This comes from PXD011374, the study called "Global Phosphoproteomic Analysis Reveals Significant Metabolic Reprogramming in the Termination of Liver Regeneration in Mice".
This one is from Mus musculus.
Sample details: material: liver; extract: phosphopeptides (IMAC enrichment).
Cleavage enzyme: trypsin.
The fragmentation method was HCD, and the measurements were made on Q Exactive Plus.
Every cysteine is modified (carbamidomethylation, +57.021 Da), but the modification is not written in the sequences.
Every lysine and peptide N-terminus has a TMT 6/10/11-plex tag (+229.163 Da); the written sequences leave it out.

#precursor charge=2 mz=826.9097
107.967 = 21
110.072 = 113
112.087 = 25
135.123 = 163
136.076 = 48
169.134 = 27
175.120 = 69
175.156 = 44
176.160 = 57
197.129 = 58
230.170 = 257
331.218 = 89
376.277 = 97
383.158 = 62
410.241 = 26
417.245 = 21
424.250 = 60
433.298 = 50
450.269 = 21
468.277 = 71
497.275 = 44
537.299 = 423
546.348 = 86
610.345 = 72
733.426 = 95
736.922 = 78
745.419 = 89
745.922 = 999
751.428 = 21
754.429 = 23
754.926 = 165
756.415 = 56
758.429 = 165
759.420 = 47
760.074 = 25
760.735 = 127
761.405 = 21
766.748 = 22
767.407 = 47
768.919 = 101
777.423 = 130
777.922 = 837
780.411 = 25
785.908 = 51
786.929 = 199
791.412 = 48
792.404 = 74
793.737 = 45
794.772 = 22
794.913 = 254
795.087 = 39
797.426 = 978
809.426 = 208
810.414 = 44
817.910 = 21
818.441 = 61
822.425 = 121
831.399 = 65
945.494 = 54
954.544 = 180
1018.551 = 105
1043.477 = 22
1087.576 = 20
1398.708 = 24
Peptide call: THS(+79.97)PVPDM(+15.99)SK (high, 99%)
Modified residues: phosphorylation on S3 and oxidation on M8
Elemental formula: C62[13C]8H116N15[15N]2O24PS
Cleavages seen: 6 of 9
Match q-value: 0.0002
Observed mass: 1651.805 Da
Residues the ladder does not order: P4-V5, P6-D7, M8-S9
Peak assignments:
376.28  y1
610.35  y3
822.43  y5
1018.55  y7
331.22  b1
468.28  b2
831.40  b5
1043.48  b7
546.35  y3-CH4SO
758.43  y5-CH4SO
954.54  y7-CH4SO
1087.58  y8-H3PO4
450.27  b2-H2O
537.30  b3-H3PO4
733.43  b5-H3PO4
945.49  b7-H3PO4
777.92  p-H3PO4²⁺
794.91  p-CH4SO²⁺
817.91  p-H2O²⁺
110.07  imm. H
230.17  intact tag